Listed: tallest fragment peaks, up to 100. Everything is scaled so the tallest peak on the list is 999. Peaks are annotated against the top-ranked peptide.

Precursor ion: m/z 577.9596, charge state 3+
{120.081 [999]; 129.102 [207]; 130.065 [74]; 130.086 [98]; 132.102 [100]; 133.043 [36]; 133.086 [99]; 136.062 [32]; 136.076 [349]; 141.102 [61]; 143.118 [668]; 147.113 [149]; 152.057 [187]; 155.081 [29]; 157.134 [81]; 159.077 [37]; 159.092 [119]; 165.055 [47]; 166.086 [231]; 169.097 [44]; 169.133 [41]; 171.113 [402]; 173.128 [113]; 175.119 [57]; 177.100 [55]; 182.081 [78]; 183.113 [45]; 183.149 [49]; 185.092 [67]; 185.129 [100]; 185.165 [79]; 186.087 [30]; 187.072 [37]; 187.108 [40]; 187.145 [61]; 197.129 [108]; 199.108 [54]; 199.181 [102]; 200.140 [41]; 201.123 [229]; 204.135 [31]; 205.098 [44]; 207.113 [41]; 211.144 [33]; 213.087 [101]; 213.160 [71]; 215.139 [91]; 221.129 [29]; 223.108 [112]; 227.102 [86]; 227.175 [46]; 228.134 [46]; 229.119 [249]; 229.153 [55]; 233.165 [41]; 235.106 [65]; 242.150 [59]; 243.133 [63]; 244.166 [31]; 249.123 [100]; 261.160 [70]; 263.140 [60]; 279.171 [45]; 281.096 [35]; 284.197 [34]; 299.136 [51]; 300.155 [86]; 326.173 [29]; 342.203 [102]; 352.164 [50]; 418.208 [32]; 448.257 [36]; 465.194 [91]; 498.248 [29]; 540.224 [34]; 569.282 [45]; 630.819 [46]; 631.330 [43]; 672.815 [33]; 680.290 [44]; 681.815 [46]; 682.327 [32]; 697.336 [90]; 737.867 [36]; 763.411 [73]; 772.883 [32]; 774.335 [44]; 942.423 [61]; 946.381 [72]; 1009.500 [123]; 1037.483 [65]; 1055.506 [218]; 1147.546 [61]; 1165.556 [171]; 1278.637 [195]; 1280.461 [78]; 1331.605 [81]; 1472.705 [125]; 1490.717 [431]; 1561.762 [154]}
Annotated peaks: 147.113 y(1) +K; 187.145 y(3)++ +LI; 1165.556 y(9); 1278.637 y(10) +L; 697.336 y(11)++ +D; 1490.717 y(12) +P; 1561.762 y(13) +A; 171.113 b(2) +GL; 242.150 b(3) +A; 946.381 b(9); 129.102 y(1)-H2O; 130.086 y(1)-NH3; 1147.546 y(9)-H2O; 630.819 y(10)-H2O++; 1472.705 y(12)-H2O; 143.118 a(2); 326.173 internal PDL; 136.076 imm Y
Proposed peptide: GLAPDLPEDLYHLIK with a calcium ion in place of two protons (+37.947 Da) (unlocalised)
Conf.: 0.90
Lower-ranked matches: none
Protein match: Small ribosomal subunit protein uS15 (Rps13, P62301); Location: 79-93; Organism: Mus musculus; Observed mass: 1730.857 Da

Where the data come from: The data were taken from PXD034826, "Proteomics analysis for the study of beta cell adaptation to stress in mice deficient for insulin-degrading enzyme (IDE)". Biological source: Mus musculus. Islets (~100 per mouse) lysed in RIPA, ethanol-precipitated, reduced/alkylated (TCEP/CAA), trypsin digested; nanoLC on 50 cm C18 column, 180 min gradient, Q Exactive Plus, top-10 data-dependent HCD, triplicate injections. Sample details: strain: NOD; material: pancreatic islets. enzyme=trypsin. The peak lists were processed by MaxQuant, which moves fragments of known charge to their 1+ m/z.